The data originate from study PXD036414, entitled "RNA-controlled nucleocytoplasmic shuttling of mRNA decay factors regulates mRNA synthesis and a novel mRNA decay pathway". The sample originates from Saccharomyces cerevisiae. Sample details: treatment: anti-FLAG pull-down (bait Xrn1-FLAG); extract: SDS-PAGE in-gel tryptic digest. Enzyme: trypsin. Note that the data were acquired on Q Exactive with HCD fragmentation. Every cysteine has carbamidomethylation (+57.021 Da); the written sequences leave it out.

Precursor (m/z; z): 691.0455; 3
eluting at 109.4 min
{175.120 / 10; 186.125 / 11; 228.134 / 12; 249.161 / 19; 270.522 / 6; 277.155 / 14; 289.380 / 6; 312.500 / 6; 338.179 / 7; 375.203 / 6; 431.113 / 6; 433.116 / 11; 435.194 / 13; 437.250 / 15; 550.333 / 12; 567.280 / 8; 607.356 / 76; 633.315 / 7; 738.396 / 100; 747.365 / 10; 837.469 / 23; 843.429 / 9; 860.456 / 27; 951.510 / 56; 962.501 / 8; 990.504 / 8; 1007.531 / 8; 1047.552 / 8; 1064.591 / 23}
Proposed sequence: LYQDLNLFLNVMGLVYR (90%)
PTMs: none | Elemental formula: C97H151N23O25S | Calculated mass: 2070.0972 Da | Mass error: +8.4 ppm | Share of listed intensity explained: 86% | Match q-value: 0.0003 | Organism: Saccharomyces cerevisiae
Labelled peaks: 175.12 (y1) | 338.18 (y2) | 437.25 (y3) | 550.33 (y4) | 607.36 (y5) | 738.40 (y6) | 837.47 (y7) | 951.51 (y8) | 1064.59 (y9) | 277.16 (b2) | 633.32 (b5) | 747.37 (b6) | 860.46 (b7) | 1007.53 (b8) | 1047.55 (y9-NH3) | 843.43 (b7-NH3) | 990.50 (b8-NH3) | 249.16 (a2) | 228.13 (internal LN) | 375.20 (internal NLF)